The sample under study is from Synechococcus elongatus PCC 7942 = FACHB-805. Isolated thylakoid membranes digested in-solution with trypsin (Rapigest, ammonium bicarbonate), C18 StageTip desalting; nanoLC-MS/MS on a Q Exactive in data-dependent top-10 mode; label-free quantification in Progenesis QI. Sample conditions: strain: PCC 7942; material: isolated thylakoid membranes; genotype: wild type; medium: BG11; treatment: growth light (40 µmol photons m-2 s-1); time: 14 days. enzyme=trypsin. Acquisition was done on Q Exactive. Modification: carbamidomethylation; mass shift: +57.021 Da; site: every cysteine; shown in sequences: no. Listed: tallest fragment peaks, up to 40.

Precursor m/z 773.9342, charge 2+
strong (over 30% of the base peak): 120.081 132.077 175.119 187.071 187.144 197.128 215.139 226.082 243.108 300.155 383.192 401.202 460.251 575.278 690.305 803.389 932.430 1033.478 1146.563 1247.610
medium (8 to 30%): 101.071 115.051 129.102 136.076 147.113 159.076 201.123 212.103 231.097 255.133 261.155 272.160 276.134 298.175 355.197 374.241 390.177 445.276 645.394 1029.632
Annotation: 147.113 (y1); 261.155 (y2); 374.241 (y3); 445.276 (y4); 645.394 (y6); 1029.632 (y10); 243.108 (b2); 390.177 (b3); 129.102 (y1-H2O); 226.082 (b2-NH3); 272.160 (int GLT); 101.071 (imm Q); 120.081 (imm F)
Sequence: NQFQGLTLSLALNK
Conf.: secure
Runners-up: none in contention
Molecular formula: C69H115N19O21
Calculated mass: 1545.8515 Da
Precursor error: +1.5 ppm
Explained intensity: 24%
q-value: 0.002
Source protein: DUF3352 domain-containing protein (Synpcc7942_0614, Q31QM3)
Location: 272-285
Neutral mass: 1545.854 Da
Order taken from the database: N1-Q2, G5-L8, S9-L10
Probably co-isolated: DAITLTEIDDAVDR (2+), giving 175.119 (y1); 187.071 (b2); 300.155 (b3); 401.202 (b4); 460.251 (y4); 575.278 (y5); 690.305 (y6); 803.389 (y7); 932.430 (y8); 1033.478 (y9); 1146.563 (y10); 1247.610 (y11)